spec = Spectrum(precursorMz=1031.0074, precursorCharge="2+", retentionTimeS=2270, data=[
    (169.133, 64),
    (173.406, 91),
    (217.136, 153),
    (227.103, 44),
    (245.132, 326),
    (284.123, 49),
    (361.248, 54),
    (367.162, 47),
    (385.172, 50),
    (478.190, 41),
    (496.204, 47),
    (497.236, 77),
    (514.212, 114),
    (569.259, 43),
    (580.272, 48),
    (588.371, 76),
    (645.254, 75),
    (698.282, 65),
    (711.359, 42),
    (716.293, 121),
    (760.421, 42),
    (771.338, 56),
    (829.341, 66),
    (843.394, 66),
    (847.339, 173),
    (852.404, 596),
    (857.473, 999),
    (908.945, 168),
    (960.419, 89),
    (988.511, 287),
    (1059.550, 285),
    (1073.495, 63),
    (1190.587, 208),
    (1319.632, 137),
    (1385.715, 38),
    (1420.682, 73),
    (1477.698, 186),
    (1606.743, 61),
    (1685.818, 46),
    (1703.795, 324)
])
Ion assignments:
* 361.248 = y3 +TIK
* 588.371 = y5 +NI
* 760.421 = y7 +GD
* 857.473 = y8 +P
* 988.511 = y9 +M
* 1059.550 = y10 +A
* 1190.587 = y11 +M
* 1319.632 = y12 +E
* 1420.682 = y13 +T
* 1477.698 = y14 +G
* 1606.743 = y15 +E
* 1703.795 = y16 +P
* 852.404 = y16++
* 908.945 = y17++ +L
* 245.132 = b2 +IM
* 1073.495 = b10
* 843.394 = y16-H2O++
* 217.136 = a2
* 227.103 = internal PE
* 284.123 = internal PEG
* 385.172 = internal PEGT
* 497.236 = internal PGDNI
* 514.212 = internal PEGTE
* 645.254 = internal PEGTEM
Proposed peptides:
* IMLPEGTEMAMPGDNITIK	almost certain
Calculated monoisotopic mass: 2059.9992 Da
Intensity explained: 81%
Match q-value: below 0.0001
From protein: Elongation factor Tu (tuf, A0A0D8FWX0)
Location: 343-361
Organism: Ferrimicrobium acidiphilum
Precursor neutral mass: 2060.000 Da
Termini: one end was not made by the enzyme
Stretches of unproven order: I1-M2, G13-D14, N15-I16, T17-K19

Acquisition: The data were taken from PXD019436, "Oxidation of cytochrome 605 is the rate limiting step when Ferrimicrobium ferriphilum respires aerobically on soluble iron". The sample originates from Ferrimicrobium acidiphilum DSM 19497. Sample details: strain: DSM 19497; material: cells. Digestion: trypsin. Instrument: Orbitrap Fusion (fragmentation by HCD).